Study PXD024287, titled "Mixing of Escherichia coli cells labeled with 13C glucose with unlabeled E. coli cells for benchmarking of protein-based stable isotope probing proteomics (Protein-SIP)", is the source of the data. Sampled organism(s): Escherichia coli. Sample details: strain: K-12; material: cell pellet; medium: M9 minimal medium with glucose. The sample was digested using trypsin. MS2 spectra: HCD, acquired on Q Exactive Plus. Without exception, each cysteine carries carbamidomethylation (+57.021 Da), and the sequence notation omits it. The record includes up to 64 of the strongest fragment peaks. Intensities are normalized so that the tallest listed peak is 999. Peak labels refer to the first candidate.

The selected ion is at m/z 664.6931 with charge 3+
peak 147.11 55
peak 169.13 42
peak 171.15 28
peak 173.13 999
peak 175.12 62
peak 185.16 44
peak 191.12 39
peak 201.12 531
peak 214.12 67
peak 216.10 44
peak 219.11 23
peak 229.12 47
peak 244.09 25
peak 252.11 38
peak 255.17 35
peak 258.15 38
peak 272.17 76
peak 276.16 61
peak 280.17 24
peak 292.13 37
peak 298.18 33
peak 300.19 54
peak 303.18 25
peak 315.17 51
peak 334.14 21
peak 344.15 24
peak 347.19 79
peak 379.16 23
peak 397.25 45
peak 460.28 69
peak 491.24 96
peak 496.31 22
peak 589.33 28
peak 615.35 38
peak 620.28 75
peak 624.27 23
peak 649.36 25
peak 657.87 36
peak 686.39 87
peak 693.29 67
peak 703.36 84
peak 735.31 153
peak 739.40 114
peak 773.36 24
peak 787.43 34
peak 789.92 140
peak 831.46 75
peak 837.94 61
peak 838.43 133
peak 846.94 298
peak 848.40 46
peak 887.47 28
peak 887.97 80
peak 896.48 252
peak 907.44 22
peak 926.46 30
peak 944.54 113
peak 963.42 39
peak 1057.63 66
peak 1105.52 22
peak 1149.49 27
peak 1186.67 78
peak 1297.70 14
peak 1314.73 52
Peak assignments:
147.11  y1 +K
276.16  y2 +E
347.19  y3 +A
460.28  y4 +L
703.36  y6 +NE
831.46  y7 +K
944.54  y8 +L
1057.63  y9 +I
1186.67  y10 +E
1314.73  y11 +Q
657.87  y11(2+)
739.40  y12(2+) +Y
789.92  y13(2+) +T
846.94  y14(2+) +N
896.48  y15(2+) +V
201.12  b2 +SL
300.19  b3 +V
258.15  y2-H2O
1297.70  y11-NH3
649.36  y11-NH3(2+)
837.94  y14-H2O(2+)
838.43  y14-NH3(2+)
887.47  y15-H2O(2+)
887.97  y15-NH3(2+)
173.13  a2
214.12  VN internal
216.10  NT internal
244.09  NE internal
292.13  YQ internal
315.17  VNT internal
379.16  NTY internal
Top candidate: SLVNTYQEILKNELAEK
Estimated probability: 0.99
Modifications: none
Molecular formula: C88H146N22O30
Monoisotopic mass: 1991.0575 Da
Error: -0.0 ppm
From protein: Cytosol non-specific dipeptidase (pepD, P15288)
Location: 278-294
Organism: Escherichia coli
Residues the ladder does not order: S1-L2, N12-E13